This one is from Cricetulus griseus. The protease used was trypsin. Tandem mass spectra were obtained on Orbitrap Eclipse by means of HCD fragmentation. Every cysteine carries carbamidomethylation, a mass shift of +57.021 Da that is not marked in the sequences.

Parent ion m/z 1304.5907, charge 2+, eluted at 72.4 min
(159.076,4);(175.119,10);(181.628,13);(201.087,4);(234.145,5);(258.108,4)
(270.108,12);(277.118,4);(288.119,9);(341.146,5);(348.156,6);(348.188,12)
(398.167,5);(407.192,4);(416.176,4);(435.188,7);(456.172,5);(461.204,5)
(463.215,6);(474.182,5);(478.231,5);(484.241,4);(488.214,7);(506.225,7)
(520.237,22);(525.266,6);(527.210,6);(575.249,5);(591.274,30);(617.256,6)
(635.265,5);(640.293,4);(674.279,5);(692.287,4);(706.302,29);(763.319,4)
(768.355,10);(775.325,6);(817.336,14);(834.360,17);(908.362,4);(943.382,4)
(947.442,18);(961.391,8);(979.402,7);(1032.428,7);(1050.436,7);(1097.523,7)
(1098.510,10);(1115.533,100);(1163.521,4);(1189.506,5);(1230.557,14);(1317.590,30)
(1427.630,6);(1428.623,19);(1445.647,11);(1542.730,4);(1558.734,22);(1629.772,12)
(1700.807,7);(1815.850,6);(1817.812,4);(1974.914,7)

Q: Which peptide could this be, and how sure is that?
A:
  GTEFAESADAALQSDPALQDAGDNSK (very strong, 99%)

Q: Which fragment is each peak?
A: 159.08 (b(2)+); 201.09 (int(AE)); 234.15 (y(2)+); 258.11 (int(ADA)); 270.11 (b(3)-H2O+); 277.12 (int(EF)); 288.12 (b(3)+); 348.16 (int(EFA)); 348.19 (y(3)+); 407.19 (a(4)+); 435.19 (b(4)+); 463.22 (y(4)+); 478.23 (a(5)+); 488.21 (b(5)-H2O+); 506.23 (b(5)+); 520.24 (y(5)+); 525.27 (int(PALQD)); 591.27 (y(6)+); 617.26 (b(6)-H2O+); 635.27 (b(6)+); 706.30 (y(7)+); 775.33 (b(8)-H2O+); 817.34 (y(8)-NH3+); 834.36 (y(8)+); 908.36 (b(9)+); 947.44 (y(9)+); 961.39 (b(10)-H2O+); 979.40 (b(10)+); 1032.43 (b(11)-H2O+); 1050.44 (b(11)+); 1097.52 (y(11)-H2O+); 1098.51 (y(11)-NH3+); 1115.53 (y(11)+); 1163.52 (b(12)+); 1230.56 (y(12)+); 1317.59 (y(13)+); 1427.63 (y(14)-H2O+); 1428.62 (y(14)-NH3+); 1445.65 (y(14)+); 1558.73 (y(15)+); 1629.77 (y(16)+); 1700.81 (y(17)+); 1815.85 (y(18)+)

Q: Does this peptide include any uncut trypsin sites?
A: No missed sites.

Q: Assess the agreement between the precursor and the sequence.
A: Since the calculated m/z is 1304.5859, the error works out to +3.7 ppm.

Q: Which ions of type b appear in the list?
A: b2, b3, b4, b5, b6, b9, b10, b11 and b12.

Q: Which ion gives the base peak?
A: The peak at m/z 1115.533 is y(11)+: the last 11 residues (PALQDAGDNSK), charge 1+.